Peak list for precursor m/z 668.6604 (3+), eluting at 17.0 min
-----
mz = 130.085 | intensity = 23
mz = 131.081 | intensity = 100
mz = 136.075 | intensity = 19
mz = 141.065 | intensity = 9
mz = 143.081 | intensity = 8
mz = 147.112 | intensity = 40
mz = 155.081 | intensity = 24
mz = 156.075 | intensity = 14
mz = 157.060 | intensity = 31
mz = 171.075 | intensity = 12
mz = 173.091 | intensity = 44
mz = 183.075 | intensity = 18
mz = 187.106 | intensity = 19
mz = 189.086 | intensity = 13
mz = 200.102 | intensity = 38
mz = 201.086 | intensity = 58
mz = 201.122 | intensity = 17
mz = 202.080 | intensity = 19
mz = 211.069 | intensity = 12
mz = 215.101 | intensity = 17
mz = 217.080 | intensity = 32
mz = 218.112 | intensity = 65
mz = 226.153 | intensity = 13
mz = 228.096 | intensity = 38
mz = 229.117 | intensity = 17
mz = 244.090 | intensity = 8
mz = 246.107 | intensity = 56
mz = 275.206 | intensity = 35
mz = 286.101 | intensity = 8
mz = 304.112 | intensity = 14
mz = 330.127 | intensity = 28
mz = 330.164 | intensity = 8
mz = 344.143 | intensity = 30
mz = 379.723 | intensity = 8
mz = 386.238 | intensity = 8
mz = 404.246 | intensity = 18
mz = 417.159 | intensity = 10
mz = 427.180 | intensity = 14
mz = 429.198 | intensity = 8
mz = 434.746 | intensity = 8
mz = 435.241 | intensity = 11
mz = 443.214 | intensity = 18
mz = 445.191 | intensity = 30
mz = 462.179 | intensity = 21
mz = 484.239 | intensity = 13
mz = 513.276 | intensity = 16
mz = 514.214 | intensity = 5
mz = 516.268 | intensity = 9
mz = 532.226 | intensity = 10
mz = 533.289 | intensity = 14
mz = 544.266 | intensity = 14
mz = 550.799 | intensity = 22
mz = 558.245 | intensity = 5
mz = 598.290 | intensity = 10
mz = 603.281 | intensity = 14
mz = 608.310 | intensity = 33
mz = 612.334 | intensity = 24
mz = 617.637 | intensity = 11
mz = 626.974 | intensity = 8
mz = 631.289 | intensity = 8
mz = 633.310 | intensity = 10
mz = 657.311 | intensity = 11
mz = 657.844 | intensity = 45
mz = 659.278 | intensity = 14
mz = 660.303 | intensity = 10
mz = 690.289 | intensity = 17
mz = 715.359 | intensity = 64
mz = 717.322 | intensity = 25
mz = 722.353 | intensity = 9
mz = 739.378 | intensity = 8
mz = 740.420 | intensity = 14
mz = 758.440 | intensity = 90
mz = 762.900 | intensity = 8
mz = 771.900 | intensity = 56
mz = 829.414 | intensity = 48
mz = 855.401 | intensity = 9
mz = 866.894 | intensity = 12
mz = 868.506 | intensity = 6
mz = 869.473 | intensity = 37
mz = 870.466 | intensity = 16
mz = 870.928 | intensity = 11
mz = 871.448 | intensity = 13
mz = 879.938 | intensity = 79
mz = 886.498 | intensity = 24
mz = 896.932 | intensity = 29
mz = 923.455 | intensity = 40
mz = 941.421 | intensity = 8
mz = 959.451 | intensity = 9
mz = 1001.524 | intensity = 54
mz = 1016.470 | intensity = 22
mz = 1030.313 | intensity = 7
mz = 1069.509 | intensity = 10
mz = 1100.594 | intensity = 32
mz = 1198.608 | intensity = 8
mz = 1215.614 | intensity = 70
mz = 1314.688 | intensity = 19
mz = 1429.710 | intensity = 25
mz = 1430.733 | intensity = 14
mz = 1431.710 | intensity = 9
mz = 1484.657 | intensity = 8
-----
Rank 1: (cam)-TSTDLDVDVDQPKEEKK (0.80)
Explained peaks:
mz,ion
130.085,y1-17
131.081,a1
147.112,y1
171.075,internal ST-18
187.106,internal DV-28
189.086,internal ST
201.122,internal DL-28
215.101,internal DV
217.080,internal TD
218.112,a2
226.153,internal PK
228.096,b2-18
229.117,internal DL
244.090,internal DQ
246.107,b2
275.206,y2
286.101,internal STD-18
304.112,internal STD
330.127,internal DVD
330.164,internal TDL
344.143,internal DLD
379.723,y6^2
386.238,y3-18
404.246,y3
429.198,internal DVDV
434.746,y7-18^2
435.241,y7-17^2
443.214,internal DLDV
445.191,internal TDLD
462.179,b4
484.239,internal PKEE
516.268,y4-17
533.289,y4
550.799,y9^2
608.310,y10^2
612.334,internal PKEEK
657.844,y11^2
690.289,b6
715.359,y12^2
740.420,y6-18
758.440,y6
762.900,y13-18^2
771.900,y13^2
829.414,y14^2
869.473,y7-17
870.928,y15-18^2
879.938,y15^2
886.498,y7
923.455,y16^2
1001.524,y8
1100.594,y9
1215.614,y10
1314.688,y11
1429.710,y12

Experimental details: Origin (species): Homo sapiens. Protein digestion was performed with trypsin. The measurements used Q Exactive as the mass spectrometer and HCD for fragmentation.